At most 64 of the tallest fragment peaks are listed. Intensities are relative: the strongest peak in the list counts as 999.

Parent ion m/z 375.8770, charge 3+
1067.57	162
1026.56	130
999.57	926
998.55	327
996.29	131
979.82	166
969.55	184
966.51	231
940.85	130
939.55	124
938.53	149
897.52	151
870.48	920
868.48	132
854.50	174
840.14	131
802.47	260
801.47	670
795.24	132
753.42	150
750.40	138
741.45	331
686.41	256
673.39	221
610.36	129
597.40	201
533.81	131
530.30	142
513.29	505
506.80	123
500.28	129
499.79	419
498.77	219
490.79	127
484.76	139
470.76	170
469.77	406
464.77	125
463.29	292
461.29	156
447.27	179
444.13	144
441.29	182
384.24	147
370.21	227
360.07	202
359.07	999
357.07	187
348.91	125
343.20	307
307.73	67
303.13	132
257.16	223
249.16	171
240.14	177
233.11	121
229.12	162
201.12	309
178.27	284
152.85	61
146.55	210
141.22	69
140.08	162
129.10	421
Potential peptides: {"[-17.0265]-QKYPRKHSV": 0.99}
Mods: cyclisation to pyroglutamate on the N-terminus; Chemical formula: C51H80N16O13; Precursor mass error: +0.1 ppm; Explained intensity: 30%; Order taken from the database: Y3-P4
Interpreted peaks: 610.36 -> z5, 870.48 -> z7, 998.55 -> z8, 499.79 -> z8²⁺, 240.14 -> b2, 257.16 -> c2, 673.39 -> c5, 801.47 -> c6, 938.53 -> c7, 469.77 -> c7²⁺, 513.29 -> c8²⁺, 868.48 -> y7-H2O, 370.21 -> precursor-NH3³⁺

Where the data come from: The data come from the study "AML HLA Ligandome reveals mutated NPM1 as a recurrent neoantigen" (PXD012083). The sample is from Homo sapiens. Sample details: clinical group: acute myeloid leukemia; extract: HLA-bound peptides (immunoprecipitation). Digestion: none; peptides measured without protease treatment. Fragmented using EThcD.